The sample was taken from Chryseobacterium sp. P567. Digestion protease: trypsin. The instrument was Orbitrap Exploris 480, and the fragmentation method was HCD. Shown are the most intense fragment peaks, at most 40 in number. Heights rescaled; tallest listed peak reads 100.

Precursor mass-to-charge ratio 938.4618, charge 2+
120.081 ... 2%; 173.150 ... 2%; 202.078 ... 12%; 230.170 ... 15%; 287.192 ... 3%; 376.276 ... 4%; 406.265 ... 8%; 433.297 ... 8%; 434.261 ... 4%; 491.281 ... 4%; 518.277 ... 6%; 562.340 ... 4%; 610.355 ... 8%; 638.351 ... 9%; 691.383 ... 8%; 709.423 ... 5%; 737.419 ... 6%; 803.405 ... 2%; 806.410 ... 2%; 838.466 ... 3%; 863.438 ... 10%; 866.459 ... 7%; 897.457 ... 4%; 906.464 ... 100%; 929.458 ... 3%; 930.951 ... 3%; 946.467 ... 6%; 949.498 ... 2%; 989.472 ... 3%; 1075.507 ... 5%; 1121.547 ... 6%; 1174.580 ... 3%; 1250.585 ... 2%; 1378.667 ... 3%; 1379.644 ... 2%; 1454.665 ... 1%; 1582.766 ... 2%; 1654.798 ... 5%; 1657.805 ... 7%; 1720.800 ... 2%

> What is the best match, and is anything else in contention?
[TMT6plex]-GFGFVEM[Oxidation]GDEEGK[TMT6plex], confident, 99%

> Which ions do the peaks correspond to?
120.081: Imm-F
230.170: whole tag
287.192: b1
376.276: y1
406.265: a2
433.297: y2
434.261: b2
491.281: b3
562.340: y3
610.355: a4
638.351: b4
691.383: y4
709.423: a5
737.419: b5
806.410: y5
838.466: a6
863.438: y6
866.459: b6
906.464: p-CH4SO²⁺
929.458: p-H2O²⁺
946.467: y7-CH4SO
949.498: b7-CH4SO
1075.507: y8-CH4SO
1121.547: b9-CH4SO
1174.580: y9-CH4SO
1250.585: b10-CH4SO
1378.667: y11-CH4SO

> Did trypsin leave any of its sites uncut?
Count: 0.

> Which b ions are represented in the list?
b1, b2, b3, b4, b5 and b6.

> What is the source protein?
RNA-binding protein (EU348_21585, A0A411DTJ1, Chryseobacterium indologenes), residues 43 to 55.